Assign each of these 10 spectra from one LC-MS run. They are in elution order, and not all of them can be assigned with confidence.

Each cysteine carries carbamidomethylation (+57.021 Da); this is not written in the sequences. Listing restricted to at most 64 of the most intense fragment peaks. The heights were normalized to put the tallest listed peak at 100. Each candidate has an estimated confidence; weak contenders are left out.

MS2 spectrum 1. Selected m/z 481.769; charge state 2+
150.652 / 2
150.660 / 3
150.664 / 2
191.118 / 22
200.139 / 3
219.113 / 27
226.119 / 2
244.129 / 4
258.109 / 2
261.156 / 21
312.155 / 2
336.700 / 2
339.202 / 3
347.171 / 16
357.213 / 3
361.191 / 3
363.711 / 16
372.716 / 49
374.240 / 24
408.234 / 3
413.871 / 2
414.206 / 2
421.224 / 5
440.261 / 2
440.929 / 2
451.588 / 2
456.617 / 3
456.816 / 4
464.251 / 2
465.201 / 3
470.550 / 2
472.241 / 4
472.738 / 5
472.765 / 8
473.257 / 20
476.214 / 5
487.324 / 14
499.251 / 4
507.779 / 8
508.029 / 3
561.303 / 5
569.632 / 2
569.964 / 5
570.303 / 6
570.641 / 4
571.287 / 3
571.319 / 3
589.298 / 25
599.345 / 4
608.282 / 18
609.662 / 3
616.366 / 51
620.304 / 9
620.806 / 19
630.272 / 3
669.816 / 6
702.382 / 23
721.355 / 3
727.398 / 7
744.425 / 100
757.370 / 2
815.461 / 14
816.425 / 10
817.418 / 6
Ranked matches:
1. FAQEIINK | firm, 99%
Mods: none; Backbone bonds with an ion: 7 of 7; Residues the ladder does not order: none
Marked peaks:
261.156 y(2)
374.240 y(3)
487.324 y(4)
616.366 y(5)
744.425 y(6)
372.716 y(6)²⁺
815.461 y(7)
408.234 y(7)²⁺
219.113 b(2)
347.171 b(3)
476.214 b(4)
589.298 b(5)
702.382 b(6)
816.425 b(7)
244.129 y(2)-NH3
357.213 y(3)-NH3
599.345 y(5)-NH3
727.398 y(6)-NH3
363.711 y(6)-H2O²⁺
571.287 b(5)-H2O
191.118 a(2)
561.303 a(5)
472.765 parent-H2O²⁺
473.257 parent-NH3²⁺
258.109 int QE

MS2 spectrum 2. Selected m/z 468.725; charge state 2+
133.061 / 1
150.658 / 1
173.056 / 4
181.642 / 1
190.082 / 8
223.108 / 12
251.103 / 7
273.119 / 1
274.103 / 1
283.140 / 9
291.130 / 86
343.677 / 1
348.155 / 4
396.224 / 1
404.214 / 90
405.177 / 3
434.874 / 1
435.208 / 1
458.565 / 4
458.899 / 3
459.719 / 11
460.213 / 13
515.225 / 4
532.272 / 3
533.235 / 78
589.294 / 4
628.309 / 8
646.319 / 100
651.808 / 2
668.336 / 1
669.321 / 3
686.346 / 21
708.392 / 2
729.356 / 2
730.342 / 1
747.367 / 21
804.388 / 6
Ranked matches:
1. HHRTGGSNA | speculative, 35%
Marked peaks:
291.130 y(3)
348.155 y(4)
405.177 y(5)
532.272 b(4)
589.294 b(5)
646.319 b(6)
273.119 y(3)-H2O
274.103 y(3)-NH3
628.309 b(6)-H2O
459.719 parent-H2O²⁺
460.213 parent-NH3²⁺

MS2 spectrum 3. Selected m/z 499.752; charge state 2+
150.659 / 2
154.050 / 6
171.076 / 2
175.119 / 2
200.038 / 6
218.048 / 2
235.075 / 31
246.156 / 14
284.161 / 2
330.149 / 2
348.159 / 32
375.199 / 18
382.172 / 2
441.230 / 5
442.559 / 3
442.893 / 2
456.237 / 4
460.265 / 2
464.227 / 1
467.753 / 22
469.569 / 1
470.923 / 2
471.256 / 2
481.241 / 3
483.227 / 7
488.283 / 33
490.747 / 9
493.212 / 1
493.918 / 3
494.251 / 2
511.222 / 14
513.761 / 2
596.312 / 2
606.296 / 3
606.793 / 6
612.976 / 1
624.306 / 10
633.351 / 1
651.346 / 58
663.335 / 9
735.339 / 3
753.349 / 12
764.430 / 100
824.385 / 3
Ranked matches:
1. SM[Oxidation]LYLEAR | firm, 99%
Mods: oxidation on M2; Backbone bonds with an ion: 7 of 7; Residues the ladder does not order: none
Marked peaks:
175.119 y(1)
246.156 y(2)
375.199 y(3)
488.283 y(4)
651.346 y(5)
764.430 y(6)
456.237 y(7)²⁺
235.075 b(2)
348.159 b(3)
511.222 b(4)
624.306 b(5)
753.349 b(6)
824.385 b(7)
471.256 y(4)-NH3
171.076 b(2)-CH4SO
284.161 b(3)-CH4SO
330.149 b(3)-H2O
493.212 b(4)-H2O
606.296 b(5)-H2O
735.339 b(6)-H2O
483.227 a(4)
596.312 a(5)
467.753 parent-CH4SO²⁺
490.747 parent-H2O²⁺

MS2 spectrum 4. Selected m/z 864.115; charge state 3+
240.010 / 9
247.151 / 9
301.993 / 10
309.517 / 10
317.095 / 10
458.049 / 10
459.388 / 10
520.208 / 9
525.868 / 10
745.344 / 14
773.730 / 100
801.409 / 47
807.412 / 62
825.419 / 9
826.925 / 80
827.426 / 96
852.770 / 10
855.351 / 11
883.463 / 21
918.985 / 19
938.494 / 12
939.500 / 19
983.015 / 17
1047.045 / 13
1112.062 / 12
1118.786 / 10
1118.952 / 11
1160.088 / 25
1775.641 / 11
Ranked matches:
1. VATPEQQAIPGQPQPIRETAMAEK | good, 90%
Mods: none; Backbone bonds with an ion: 7 of 23; Residues the ladder does not order: V1-A2, P4-E5, P10-K24
Marked peaks:
826.925 y(15)²⁺
883.463 y(16)²⁺
918.985 y(17)²⁺
983.015 y(18)²⁺
1047.045 y(19)²⁺
1160.088 y(21)²⁺
773.730 y(21)³⁺
807.412 y(22)³⁺
938.494 b(9)
827.426 y(15)²⁺ isotope

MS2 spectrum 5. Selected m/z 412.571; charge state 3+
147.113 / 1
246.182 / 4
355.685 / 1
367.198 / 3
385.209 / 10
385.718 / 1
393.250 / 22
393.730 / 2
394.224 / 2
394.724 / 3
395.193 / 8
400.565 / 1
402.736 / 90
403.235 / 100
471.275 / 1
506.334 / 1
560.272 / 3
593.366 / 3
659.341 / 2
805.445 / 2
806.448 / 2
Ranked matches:
1. LYSGQGSLAVLK | tentative, 60%
Marked peaks:
147.113 y(1)
471.275 y(10)-H2O²⁺

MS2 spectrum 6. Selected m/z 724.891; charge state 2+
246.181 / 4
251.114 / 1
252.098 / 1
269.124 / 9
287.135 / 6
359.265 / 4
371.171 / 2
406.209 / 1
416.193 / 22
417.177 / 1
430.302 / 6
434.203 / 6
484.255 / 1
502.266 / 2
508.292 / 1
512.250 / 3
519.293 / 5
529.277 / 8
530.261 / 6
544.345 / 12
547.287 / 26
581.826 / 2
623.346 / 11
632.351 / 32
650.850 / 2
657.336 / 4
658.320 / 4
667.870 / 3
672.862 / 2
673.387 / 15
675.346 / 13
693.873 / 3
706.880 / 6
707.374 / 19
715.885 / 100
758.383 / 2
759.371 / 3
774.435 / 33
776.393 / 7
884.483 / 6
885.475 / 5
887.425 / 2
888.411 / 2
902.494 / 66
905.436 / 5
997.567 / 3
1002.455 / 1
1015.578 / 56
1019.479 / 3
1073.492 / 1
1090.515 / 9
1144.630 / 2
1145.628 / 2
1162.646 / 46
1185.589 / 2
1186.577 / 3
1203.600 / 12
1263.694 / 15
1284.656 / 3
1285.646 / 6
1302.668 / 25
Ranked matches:
1. NATFIQTENALVK | firm, 99%
Mods: none; Backbone bonds with an ion: 12 of 12; Residues the ladder does not order: none
Marked peaks:
246.181 y(2)
359.265 y(3)
430.302 y(4)
544.345 y(5)
673.387 y(6)
774.435 y(7)
902.494 y(8)
1015.578 y(9)
508.292 y(9)²⁺
1162.646 y(10)
581.826 y(10)²⁺
1263.694 y(11)
632.351 y(11)²⁺
667.870 y(12)²⁺
287.135 b(3)
434.203 b(4)
547.287 b(5)
675.346 b(6)
776.393 b(7)
905.436 b(8)
1019.479 b(9)
1090.515 b(10)
1203.600 b(11)
1302.668 b(12)
884.483 y(8)-H2O
885.475 y(8)-NH3
997.567 y(9)-H2O
1144.630 y(10)-H2O
1145.628 y(10)-NH3
623.346 y(11)-H2O²⁺
269.124 b(3)-H2O
416.193 b(4)-H2O
417.177 b(4)-NH3
529.277 b(5)-H2O
530.261 b(5)-NH3
657.336 b(6)-H2O
658.320 b(6)-NH3
758.383 b(7)-H2O
759.371 b(7)-NH3
887.425 b(8)-H2O
888.411 b(8)-NH3
1002.455 b(9)-NH3
1073.492 b(10)-NH3
1185.589 b(11)-H2O
1186.577 b(11)-NH3
1284.656 b(12)-H2O
1285.646 b(12)-NH3
406.209 a(4)
519.293 a(5)
715.885 parent-H2O²⁺

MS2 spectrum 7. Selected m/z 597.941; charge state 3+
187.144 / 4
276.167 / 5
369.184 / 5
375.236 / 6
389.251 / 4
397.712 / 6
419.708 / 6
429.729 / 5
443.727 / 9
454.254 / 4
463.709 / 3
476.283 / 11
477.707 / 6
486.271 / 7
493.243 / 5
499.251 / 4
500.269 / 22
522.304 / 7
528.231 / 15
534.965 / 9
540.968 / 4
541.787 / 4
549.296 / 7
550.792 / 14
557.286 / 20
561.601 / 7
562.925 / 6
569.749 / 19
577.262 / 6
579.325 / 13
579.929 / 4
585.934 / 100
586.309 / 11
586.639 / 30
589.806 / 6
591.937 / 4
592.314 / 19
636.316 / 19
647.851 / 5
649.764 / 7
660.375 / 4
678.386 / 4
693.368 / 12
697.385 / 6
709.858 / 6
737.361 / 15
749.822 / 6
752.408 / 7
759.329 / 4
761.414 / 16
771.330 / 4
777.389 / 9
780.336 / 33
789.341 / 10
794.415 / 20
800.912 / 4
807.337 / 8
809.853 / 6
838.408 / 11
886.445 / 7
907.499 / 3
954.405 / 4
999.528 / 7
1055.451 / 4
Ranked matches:
1. TLGEMM[Oxidation]QFTTCSITR | tentative, 50%
2. TLGEM[Oxidation]MQFTTCSITR | tentative, 45%
Same sequence; the site is what is uncertain.
Marked peaks for the leading candidate:
276.167 y(2)
389.251 y(3)
476.283 y(4)
636.316 y(5)
737.361 y(6)
369.184 y(6)²⁺
838.408 y(7)
419.708 y(7)²⁺
493.243 y(8)²⁺
789.341 y(13)²⁺
807.337 b(7)
954.405 b(8)
1055.451 b(9)
780.336 y(13)-H2O²⁺
187.144 a(2)
591.937 parent-H2O³⁺

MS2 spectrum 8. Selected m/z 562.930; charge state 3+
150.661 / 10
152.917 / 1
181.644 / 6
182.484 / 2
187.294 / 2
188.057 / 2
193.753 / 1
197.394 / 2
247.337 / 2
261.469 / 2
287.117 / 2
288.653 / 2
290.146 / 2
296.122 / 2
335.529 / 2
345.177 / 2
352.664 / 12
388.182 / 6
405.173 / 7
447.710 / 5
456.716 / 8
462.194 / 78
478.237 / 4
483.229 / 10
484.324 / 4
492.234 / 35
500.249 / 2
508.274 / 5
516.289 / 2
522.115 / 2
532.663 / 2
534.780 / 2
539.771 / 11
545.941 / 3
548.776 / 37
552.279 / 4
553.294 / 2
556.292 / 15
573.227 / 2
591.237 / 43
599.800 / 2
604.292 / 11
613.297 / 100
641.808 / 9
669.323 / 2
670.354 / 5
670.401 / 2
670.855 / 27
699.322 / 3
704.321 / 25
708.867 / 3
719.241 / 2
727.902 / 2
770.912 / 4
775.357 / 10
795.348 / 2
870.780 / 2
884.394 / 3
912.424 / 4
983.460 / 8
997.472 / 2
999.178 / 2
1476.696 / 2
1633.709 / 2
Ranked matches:
1. VSHGDMVSVAIEGDDR | good, 90%
Mods: none; Backbone bonds with an ion: 6 of 15; Residues the ladder does not order: V1-V9, D15-R16
Marked peaks:
290.146 y(2)
405.173 y(3)
462.194 y(4)
591.237 y(5)
296.122 y(5)²⁺
704.321 y(6)
352.664 y(6)²⁺
775.357 y(7)
388.182 y(7)²⁺
912.424 b(9)
456.716 b(9)²⁺
983.460 b(10)
492.234 b(10)²⁺
548.776 b(11)²⁺
613.297 b(12)²⁺
641.808 b(13)²⁺
699.322 b(14)²⁺
573.227 y(5)-H2O
287.117 y(5)-H2O²⁺
795.348 b(8)-H2O
447.710 b(9)-H2O²⁺
483.229 b(10)-H2O²⁺
539.771 b(11)-H2O²⁺
604.292 b(12)-H2O²⁺

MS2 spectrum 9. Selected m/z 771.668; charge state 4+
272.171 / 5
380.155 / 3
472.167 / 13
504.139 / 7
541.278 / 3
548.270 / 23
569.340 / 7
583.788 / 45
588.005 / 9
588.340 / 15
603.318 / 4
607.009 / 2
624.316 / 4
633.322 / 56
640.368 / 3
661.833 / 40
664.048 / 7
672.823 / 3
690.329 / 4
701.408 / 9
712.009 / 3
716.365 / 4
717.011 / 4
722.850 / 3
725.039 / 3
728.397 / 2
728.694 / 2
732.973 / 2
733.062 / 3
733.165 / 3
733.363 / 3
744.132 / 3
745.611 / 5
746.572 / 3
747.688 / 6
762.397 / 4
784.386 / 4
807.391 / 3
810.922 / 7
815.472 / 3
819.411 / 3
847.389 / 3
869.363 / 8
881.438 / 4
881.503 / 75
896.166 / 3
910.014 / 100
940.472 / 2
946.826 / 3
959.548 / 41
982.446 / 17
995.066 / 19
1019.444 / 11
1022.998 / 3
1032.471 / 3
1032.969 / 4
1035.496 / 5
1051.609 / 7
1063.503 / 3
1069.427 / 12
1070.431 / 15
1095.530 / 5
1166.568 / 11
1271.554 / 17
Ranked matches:
1. [Gln->pyro-Glu]-QGTQQDEVIIAVGPAFGLAQTVNIVGLPHK | tentative, 60%
Marked peaks:
881.503 y(17)²⁺
588.005 y(17)³⁺
910.014 y(18)²⁺
607.009 y(18)³⁺
959.548 y(19)²⁺
995.066 y(20)²⁺
1051.609 y(21)²⁺
701.408 y(21)³⁺
896.166 y(26)³⁺
869.363 b(8)
982.446 b(9)
1095.530 b(10)
1166.568 b(11)
380.155 b(4)-H2O
588.340 y(17)³⁺ isotope

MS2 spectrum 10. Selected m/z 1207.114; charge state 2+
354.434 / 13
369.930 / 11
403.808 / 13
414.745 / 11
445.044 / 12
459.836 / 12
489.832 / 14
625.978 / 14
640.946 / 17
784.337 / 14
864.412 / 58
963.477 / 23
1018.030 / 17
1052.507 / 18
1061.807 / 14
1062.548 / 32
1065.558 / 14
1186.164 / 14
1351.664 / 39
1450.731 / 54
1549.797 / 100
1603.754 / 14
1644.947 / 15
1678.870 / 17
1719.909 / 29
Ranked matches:
1. HVFSGPNEAIDLAVVGIVDTLSC | good, 90%
Mods: only the fixed ones; Backbone bonds with an ion: 6 of 22; Residues the ladder does not order: H1-I10, D11-A13, G16-I17, V18-T20, L21-C23
Marked peaks:
864.412 y(8)
963.477 y(9)
1062.548 y(10)
1052.507 b(10)
1351.664 b(13)
1450.731 b(14)
1549.797 b(15)
1719.909 b(17)
1018.030 b(20)²⁺
1065.558 b(21)-H2O²⁺

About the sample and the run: The sample was obtained from Salmonella enterica subsp. enterica serovar Typhimurium str. LT2. Experimental condition: strain: LT2; treatment: DSSO cross-linker. Enzyme used for proteolysis: trypsin. Precursors were fragmented using CID; instrument: Orbitrap Fusion Lumos.